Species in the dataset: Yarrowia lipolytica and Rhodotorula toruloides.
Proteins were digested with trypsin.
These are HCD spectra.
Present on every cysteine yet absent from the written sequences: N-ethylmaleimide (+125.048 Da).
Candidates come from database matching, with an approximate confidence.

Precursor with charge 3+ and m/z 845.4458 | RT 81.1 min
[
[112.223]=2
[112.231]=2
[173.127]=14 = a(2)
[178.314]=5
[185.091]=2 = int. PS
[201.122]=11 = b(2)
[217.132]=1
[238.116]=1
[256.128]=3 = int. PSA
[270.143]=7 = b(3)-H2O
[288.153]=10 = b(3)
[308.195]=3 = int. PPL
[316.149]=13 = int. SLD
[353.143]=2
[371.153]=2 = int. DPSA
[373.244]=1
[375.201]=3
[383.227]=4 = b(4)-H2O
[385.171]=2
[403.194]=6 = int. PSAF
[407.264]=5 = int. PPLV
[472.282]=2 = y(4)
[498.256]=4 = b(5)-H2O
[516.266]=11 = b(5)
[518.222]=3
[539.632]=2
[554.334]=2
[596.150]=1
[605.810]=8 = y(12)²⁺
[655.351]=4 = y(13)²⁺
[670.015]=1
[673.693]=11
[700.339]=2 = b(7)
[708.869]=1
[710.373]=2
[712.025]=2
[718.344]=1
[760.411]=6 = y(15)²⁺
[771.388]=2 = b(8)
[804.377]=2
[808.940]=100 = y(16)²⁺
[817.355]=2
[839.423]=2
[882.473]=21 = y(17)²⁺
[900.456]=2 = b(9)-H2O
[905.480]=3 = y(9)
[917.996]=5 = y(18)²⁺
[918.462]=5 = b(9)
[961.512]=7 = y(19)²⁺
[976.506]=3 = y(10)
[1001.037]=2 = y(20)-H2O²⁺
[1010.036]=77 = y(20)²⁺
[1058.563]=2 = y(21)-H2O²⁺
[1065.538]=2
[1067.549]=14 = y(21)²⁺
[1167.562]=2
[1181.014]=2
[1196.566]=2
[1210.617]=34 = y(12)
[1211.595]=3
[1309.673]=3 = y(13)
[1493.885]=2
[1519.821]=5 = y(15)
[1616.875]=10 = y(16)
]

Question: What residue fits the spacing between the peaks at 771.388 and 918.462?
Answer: That is a gap of 147.074, so it matches phenylalanine (F) (residue mass 147.068).

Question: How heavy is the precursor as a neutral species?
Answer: 2533.316 Da. Working: subtract the proton mass 1.00728 from the m/z, then multiply by 3.

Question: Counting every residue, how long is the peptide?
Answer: The peptide is 25 residues long.

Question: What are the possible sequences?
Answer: SLSLDPSAFPPLVPHASTSSAPSLR [firm, 99%]

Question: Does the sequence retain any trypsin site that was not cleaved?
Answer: No, none.

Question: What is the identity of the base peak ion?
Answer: That peak, m/z 808.940, is y(16)²⁺: the last 16 residues (PPLVPHASTSSAPSLR), charge 2+.

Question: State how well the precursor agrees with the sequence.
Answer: The calculated m/z is 845.4465, so the error is -0.8 ppm.

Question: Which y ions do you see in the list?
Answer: y4, y9, y10, y12, y13, y15, y16, y17, y18, y19, y20 and y21.